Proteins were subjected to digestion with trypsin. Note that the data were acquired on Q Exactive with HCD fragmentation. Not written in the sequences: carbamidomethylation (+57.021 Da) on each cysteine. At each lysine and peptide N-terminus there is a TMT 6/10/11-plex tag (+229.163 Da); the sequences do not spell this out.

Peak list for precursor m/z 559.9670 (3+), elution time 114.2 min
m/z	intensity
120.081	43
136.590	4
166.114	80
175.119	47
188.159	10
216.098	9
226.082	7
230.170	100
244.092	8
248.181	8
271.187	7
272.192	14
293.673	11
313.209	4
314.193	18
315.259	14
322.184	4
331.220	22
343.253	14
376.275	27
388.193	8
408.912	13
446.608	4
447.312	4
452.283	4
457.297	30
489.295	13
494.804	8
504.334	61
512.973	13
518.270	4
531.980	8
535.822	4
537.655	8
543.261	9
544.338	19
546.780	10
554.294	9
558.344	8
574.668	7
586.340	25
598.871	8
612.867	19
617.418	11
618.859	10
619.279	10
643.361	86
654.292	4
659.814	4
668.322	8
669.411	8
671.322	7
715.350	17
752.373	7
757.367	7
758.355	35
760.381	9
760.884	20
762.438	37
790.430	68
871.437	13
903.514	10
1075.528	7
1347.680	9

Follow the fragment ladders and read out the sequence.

Precursor neutral mass is 1676.879 Da (m/z 559.9670, charge state 3+).

Series: b; read from: N-terminus; start: a proton (1.007):
b1 343.253: +342.246 = L/I with the terminal +229.16
b2 457.297: +114.044 = N
b3 586.340: +129.043 = E
b4 643.361: +57.021 = G
b5 790.430: +147.069 = F
b6 903.514: +113.084 = L/I
b(n) 1347.680: +444.166 = a gap, left open
Going from the last b ion to the whole peptide (MH+ minus water): 312.20 = maybe R + R

Partial sequence: LNEGFL<gap 444.166><gap 312.20>. Mass does not tell L from I, so L stands for either.

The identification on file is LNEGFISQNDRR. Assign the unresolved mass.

444.166 = SQND (calculated 444.160)
312.20 = RR (calculated 312.202)
Peptide mass: 1676.880 Da (calculated).

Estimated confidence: high
Peak identities:
m/z 120.081: immonium F
m/z 166.114: y2++
m/z 175.119: y1+
m/z 216.098: internal-SQ
m/z 226.082: internal-NE-H2O
m/z 230.170: cleaved tag
m/z 244.092: internal-NE
m/z 313.209: y2-H2O+
m/z 314.193: y2-NH3+
m/z 315.259: a1+
m/z 331.220: y2+
m/z 343.253: b1+
m/z 388.193: y6++
m/z 457.297: b2+
m/z 518.270: y8++
m/z 543.261: y4-NH3+
m/z 546.780: y9++
m/z 554.294: precursor-NH3+++
m/z 558.344: a3+
m/z 586.340: b3+
m/z 643.361: b4+
m/z 659.814: y11-NH3++
m/z 668.322: y11++
m/z 671.322: y5-NH3+
m/z 757.367: y6-H2O+
m/z 758.355: y6-NH3+
m/z 762.438: a5+
m/z 790.430: b5+
m/z 871.437: y7-NH3+
m/z 903.514: b6+
m/z 1075.528: y9-NH3+
m/z 1347.680: b10+